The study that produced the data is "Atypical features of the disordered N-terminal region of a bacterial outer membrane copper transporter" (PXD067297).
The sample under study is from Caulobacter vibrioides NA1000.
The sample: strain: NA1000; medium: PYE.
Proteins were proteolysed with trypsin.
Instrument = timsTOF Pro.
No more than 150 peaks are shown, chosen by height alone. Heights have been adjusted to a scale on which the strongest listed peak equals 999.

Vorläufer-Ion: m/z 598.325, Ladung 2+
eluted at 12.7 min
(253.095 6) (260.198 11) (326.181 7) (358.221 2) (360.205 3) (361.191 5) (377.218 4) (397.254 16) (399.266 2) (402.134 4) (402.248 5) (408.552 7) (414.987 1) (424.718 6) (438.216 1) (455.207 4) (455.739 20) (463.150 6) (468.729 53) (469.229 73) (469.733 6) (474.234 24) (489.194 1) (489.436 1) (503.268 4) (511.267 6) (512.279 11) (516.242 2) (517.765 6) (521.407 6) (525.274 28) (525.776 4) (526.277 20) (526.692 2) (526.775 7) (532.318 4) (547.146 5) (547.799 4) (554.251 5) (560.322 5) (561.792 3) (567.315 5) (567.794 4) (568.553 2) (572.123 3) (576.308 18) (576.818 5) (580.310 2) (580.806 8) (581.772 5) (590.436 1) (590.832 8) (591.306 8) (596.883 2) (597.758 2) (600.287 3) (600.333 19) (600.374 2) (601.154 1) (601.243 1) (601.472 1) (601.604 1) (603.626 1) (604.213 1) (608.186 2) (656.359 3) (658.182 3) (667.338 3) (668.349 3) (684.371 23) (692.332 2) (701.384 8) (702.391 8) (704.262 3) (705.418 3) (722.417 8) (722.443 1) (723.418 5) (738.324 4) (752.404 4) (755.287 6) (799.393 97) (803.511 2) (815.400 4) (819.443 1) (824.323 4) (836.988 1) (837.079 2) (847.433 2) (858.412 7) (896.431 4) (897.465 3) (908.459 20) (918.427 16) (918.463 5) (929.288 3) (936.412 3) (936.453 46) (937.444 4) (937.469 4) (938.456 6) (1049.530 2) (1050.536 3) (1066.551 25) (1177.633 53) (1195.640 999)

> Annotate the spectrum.
260.198 (y_2) | 397.254 (y_3) | 512.279 (y_4) | 722.417 (y_6) | 547.799 (y_9 2+) | 474.234 (b_4) | 684.371 (b_6) | 799.393 (b_7) | 936.453 (b_8) | 468.729 (b_8 2+) | 1049.530 (b_9) | 525.274 (b_9 2+) | 819.443 (y_7-H2O) | 554.251 (b_5-NH3) | 667.338 (b_6-NH3) | 918.427 (b_8-H2O) | 908.459 (a_8) | 1195.640 (p) | 525.776 (b_9 2+ iso1) | 723.418 (y_6 iso1) | 1050.536 (b_9 iso1)

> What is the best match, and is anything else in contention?
TTRDPIDHIK [very strong, 99%]

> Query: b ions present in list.
b4, b6, b7, b8 and b9.

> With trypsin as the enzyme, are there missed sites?
1 in total, after R3.

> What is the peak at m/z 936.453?
The peak at m/z 936.453 is b_8: the first 8 residues (TTRDPIDH), charge 1+.